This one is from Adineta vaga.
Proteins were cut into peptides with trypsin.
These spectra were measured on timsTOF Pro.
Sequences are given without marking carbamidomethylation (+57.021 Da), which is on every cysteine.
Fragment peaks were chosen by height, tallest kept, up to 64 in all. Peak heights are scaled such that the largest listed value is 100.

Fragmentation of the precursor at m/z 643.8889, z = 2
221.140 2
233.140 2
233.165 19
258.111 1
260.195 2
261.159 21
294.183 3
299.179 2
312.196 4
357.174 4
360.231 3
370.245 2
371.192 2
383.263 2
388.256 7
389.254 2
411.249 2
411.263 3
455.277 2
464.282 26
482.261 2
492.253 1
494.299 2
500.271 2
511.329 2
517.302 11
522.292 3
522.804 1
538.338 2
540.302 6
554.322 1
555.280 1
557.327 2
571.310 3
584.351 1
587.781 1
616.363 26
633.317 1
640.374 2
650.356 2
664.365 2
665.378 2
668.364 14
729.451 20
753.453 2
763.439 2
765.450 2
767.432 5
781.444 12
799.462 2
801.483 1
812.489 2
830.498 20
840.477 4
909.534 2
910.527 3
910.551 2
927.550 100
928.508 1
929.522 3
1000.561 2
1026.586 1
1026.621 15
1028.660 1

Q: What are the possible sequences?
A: FLVPTIVEQLK (firm)

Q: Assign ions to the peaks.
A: 233.165 (a2); 258.111 (int. EQ); 260.195 (y2); 261.159 (b2); 357.174 (int. VEQ); 360.231 (b3); 370.245 (y3-H2O); 371.192 (int. EQL); 388.256 (y3); 411.263 (int. LVPT); 455.277 (y8-H2O++); 464.282 (y8++); 500.271 (y4-NH3); 517.302 (y4); 540.302 (int. PTIVE); 616.363 (y5); 668.364 (int. PTIVEQ); 729.451 (y6); 812.489 (y7-H2O); 830.498 (y7); 909.534 (y8-H2O); 910.527 (y8-NH3); 927.550 (y8); 1026.621 (y9)

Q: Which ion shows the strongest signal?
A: The ion at m/z 927.550 is y8, corresponding to the last 8 residues (PTIVEQLK), charge 1+.